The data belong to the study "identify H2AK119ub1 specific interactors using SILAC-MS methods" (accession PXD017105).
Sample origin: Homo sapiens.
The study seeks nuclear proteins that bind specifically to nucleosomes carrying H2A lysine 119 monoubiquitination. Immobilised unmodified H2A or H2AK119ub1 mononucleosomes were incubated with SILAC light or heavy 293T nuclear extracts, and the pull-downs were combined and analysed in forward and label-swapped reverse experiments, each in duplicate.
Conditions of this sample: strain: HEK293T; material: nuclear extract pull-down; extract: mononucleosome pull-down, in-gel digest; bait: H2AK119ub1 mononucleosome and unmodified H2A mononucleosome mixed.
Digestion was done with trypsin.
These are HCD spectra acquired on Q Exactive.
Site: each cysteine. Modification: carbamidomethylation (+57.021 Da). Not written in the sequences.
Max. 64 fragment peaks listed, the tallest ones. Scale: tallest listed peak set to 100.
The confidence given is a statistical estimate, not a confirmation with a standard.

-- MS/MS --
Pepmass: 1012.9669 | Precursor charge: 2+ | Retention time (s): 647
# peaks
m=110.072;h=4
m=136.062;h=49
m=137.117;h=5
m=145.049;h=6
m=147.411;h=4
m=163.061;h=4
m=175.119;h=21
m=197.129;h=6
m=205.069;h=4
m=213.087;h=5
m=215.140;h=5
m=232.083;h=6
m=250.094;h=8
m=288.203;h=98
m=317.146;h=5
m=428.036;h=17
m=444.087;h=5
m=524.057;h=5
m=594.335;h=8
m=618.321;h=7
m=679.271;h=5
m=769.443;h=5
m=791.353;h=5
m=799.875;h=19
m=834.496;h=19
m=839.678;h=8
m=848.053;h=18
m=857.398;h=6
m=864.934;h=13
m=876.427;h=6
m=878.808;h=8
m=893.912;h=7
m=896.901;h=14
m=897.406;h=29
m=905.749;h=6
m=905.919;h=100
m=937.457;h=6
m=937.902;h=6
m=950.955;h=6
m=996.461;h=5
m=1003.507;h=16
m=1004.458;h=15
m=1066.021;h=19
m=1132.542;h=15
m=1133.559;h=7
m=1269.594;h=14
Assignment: VDPDSQNHEKQESQDLR, probability 99%
Molecular formula: C81H129N27O34 | Theoretical neutral mass: 2023.9195 Da | Share of listed intensity explained: 57% | Bonds covered: 9 of 16 | Species: Homo sapiens | Precursor neutral mass: 2023.919 Da
Annotation: {"110.072": "H immonium", "175.119": "y(1)", "213.087": "DP internal", "288.203": "y(2)", "618.321": "y(5)", "791.353": "y(13)-NH3++", "799.875": "y(13)++", "857.398": "y(14)++", "896.901": "y(15)-H2O++", "897.406": "y(15)-NH3++", "905.919": "y(15)++", "1003.507": "y(8)", "1004.458": "precursor-NH3++", "1132.542": "y(9)", "1269.594": "y(10)"}